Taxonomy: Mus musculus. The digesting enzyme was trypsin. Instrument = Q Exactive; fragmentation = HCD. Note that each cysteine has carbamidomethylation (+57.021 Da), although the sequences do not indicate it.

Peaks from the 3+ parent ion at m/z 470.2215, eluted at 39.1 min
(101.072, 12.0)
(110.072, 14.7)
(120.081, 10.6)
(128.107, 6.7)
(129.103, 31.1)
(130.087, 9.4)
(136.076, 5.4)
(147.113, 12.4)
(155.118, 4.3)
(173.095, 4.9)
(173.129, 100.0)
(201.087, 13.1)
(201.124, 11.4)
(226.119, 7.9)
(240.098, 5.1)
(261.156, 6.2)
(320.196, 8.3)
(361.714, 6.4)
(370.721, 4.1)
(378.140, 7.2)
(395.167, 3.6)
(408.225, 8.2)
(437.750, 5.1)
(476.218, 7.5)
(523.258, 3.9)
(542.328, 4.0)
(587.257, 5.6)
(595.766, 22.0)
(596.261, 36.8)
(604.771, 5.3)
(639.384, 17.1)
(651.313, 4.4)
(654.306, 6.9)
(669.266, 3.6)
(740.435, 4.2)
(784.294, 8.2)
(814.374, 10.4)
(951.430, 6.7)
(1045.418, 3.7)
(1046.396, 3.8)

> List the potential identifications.
TVQEHYQDFNK (0.99)

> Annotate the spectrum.
- 101.072: immonium Q
- 110.072: immonium H
- 120.081: immonium F
- 129.103: y1-H2O
- 130.087: y1-NH3
- 136.076: immonium Y
- 147.113: y1
- 173.129: a2
- 201.124: b2
- 261.156: y2
- 395.167: int. QEH
- 408.225: y3
- 476.218: y7 2+
- 595.766: y9-H2O 2+
- 596.261: y9-NH3 2+
- 604.771: y9 2+
- 651.313: y5
- 654.306: y10 2+
- 814.374: y6
- 951.430: y7

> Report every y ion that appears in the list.
y1, y2, y3, y5, y6, y7, y9 and y10.